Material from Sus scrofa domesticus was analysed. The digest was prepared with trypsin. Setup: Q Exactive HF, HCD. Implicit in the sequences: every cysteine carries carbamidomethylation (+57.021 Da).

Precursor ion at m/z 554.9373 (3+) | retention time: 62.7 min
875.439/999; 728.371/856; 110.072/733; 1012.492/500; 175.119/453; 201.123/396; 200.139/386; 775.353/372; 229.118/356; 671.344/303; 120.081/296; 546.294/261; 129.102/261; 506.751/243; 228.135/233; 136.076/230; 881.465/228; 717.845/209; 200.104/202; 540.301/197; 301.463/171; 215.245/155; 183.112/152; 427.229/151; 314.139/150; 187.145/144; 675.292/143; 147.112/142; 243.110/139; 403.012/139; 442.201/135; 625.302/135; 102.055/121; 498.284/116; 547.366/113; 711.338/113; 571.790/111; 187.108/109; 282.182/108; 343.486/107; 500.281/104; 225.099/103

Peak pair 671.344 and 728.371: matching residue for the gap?
The observed gap, 57.027, agrees with the residue mass of glycine (G), 57.021.

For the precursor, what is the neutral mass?
1661.790 Da, the result of (m/z minus 1.00728) times 3.

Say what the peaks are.
mz,ion
875.439,y8
728.371,y7
110.072,immonium H
1012.492,y9
175.119,y1
201.123,a2
775.353,y14 2+
229.118,b2
671.344,y6
120.081,immonium F
506.751,y9 2+
717.845,y13 2+
102.055,immonium E
711.338,y7-NH3

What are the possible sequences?
  IDVEGHHFGPSSPQR, probability 0.99

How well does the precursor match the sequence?
Calc. m/z 554.9376, error -0.6 ppm.

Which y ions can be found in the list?
y1, y6, y7, y8, y9, y13 and y14.

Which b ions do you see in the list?
b2.